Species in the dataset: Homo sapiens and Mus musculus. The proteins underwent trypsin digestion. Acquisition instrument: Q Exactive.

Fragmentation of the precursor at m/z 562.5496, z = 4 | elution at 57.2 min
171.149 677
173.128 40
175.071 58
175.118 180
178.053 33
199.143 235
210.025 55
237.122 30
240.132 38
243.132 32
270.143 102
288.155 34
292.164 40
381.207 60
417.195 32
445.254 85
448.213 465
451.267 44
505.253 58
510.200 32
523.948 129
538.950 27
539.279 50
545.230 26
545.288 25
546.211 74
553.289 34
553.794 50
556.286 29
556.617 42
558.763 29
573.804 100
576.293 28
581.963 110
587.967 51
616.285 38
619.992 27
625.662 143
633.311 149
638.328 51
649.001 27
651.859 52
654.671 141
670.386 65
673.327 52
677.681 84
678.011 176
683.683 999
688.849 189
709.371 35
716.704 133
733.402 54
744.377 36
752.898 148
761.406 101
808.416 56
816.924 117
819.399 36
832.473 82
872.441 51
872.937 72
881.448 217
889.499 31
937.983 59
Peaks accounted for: a(2) at 171.149, SS internal at 175.071, y(1) at 175.118, b(2) at 199.143, IE internal at 243.132, SSI-18 internal at 270.143, SSI internal at 288.155, y(6)(2+) at 381.207, SSIE internal at 417.195, y(7)(2+) at 445.254, y(4) at 505.253, y(9)(2+) at 545.288, y(10)(2+) at 573.804, y(15)(3+) at 587.967, y(5)-17 at 616.285, y(16)(3+) at 625.662, y(5) at 633.311, y(11)(2+) at 638.328, y(17)(3+) at 654.671, y(18)(3+) at 683.683, y(12)(2+) at 688.849, y(19)(3+) at 716.704, y(6)-17 at 744.377, y(13)(2+) at 752.898, y(6) at 761.406, y(14)-17(2+) at 808.416, y(14)(2+) at 816.924, y(15)-18(2+) at 872.441, y(15)-17(2+) at 872.937, y(15)(2+) at 881.448, y(7) at 889.499, y(16)(2+) at 937.983
Candidates, best first:
  VVSSIEQKTEGAEKKQQMAR (0.99)
Modified residues: none
Chemical formula: C93H163N29O33S
Error: +0.2 ppm
Cleavages seen: 16 of 19
Neutral mass: 2246.169 Da
Stretches of unproven order: A12-E13, Q17-A19